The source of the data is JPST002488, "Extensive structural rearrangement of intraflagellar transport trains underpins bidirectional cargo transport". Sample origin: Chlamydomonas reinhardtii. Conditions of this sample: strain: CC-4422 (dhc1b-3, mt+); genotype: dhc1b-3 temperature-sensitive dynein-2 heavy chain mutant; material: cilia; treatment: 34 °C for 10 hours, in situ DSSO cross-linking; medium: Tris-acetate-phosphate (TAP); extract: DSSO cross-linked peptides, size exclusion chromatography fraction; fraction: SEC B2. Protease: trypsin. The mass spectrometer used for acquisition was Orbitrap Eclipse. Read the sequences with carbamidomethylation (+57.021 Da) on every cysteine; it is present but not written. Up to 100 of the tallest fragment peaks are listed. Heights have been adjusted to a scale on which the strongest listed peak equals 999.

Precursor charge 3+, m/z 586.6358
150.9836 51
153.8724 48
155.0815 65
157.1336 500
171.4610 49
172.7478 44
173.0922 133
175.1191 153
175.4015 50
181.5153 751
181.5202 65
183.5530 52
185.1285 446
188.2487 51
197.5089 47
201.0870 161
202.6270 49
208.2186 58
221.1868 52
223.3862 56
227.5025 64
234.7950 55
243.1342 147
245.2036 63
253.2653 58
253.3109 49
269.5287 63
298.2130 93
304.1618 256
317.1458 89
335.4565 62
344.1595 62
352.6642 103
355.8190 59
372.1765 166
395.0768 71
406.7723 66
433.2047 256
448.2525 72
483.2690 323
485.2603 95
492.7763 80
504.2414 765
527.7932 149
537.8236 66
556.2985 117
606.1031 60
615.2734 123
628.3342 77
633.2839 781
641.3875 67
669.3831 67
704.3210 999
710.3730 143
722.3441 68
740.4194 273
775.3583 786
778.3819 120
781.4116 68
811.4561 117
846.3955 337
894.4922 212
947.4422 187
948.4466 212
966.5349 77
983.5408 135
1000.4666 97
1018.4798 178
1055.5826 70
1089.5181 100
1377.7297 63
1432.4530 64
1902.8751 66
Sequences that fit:
1. ALLEELAATAAAEAEER	0.99
PTMs: none
Theoretical neutral mass: 1756.8843 Da
Precursor error: +0.7 ppm
Bond coverage: 14 of 16
Species: Chlamydomonas reinhardtii
Neutral mass: 1756.886 Da
Residues whose order the peaks leave open: A1-L2
Marked peaks: internal-AT-H2O (155.08); a(2) (157.13); internal-AT (173.09); y(1) (175.12); b(2) (185.13); internal-AE (201.09); internal-LE (243.13); b(3) (298.21); y(2) (304.16); y(5)++ (317.15); y(6)++ (352.66); internal-LEE (372.18); y(3) (433.20); internal-LLEE (485.26); y(4) (504.24); b(5) (556.30); y(5)-H2O (615.27); y(5) (633.28); a(6) (641.39); b(6) (669.38); y(6) (704.32); b(7) (740.42); y(7) (775.36); y(15)-H2O++ (778.38); b(8) (811.46); y(8) (846.40); b(9)-H2O (894.49); y(9) (947.44); y(9) isotope (948.45); b(10) (983.54); y(10)-H2O (1000.47); y(10) (1018.48); y(11) (1089.52)